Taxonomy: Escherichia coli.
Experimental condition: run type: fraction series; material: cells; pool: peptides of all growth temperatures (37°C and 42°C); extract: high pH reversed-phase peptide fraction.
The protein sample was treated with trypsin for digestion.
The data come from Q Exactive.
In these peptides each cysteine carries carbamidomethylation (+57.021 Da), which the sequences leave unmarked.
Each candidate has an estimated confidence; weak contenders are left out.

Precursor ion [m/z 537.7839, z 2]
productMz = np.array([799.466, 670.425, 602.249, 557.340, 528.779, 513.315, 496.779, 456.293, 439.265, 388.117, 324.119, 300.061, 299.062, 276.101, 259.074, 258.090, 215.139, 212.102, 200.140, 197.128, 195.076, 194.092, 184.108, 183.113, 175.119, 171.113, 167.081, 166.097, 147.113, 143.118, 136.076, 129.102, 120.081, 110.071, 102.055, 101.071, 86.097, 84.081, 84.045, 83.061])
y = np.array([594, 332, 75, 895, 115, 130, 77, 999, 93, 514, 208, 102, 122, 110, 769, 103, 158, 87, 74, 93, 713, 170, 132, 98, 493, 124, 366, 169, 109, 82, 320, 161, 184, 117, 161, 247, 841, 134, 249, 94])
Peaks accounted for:
456.293	y4
557.340	y5
86.097	Imm-L/I
259.074	b2-17
799.466	y7
388.117	b3-17
175.119	y1
670.425	y6
84.045	Imm-E-18
101.071	a1
102.055	Imm-E
215.139	internal IT
528.779	precursor-18^2
276.101	b2
258.090	b2-18
439.265	y4-17
197.128	internal IT-18
212.102	b2-64
602.249	b5-17
Interpretation: QM(ox)EITPAIR (secure)
Mods: oxidation on M2
Elemental formula: C45H79N13O15S
Precursor mass error: -0.6 ppm
Intensity explained: 65%
Taxon: Escherichia coli
Neutral mass: 1073.553 Da
Residues the ladder does not order: Q1-M2, P6-I8